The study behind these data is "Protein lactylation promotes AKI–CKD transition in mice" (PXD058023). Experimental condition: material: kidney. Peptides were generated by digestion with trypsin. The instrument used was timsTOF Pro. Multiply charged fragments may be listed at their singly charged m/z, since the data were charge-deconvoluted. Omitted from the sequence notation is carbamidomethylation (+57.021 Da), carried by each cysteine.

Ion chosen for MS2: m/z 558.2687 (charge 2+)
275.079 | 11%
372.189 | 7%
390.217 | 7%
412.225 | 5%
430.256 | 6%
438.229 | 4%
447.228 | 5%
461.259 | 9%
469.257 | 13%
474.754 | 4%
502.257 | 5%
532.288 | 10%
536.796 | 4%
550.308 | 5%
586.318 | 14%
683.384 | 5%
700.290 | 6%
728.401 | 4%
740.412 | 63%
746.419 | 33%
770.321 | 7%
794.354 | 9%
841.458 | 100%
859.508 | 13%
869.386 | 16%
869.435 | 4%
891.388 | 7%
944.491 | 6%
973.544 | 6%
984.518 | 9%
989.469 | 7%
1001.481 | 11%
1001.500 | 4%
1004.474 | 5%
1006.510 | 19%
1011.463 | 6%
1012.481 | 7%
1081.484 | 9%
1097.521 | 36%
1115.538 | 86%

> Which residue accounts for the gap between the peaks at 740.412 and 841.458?
Observed 101.046, residue mass 101.048, matched to threonine (T).

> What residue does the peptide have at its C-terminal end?
R, that is, arginine.

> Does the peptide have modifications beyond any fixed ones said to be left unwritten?
Yes, the peptide is modified: hydroxyisobutyrylation on K5.

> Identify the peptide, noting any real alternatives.
NCTGK[hydroxyisobutyryl]FFR
Posterior probability: 0.90

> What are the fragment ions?
b2 at 275.079; y6-18^2 at 412.225; y3 at 469.257; y4 at 683.384; y5 at 740.412; b6 at 794.354; y6 at 841.458; y7 at 1001.481; precursor at 1115.538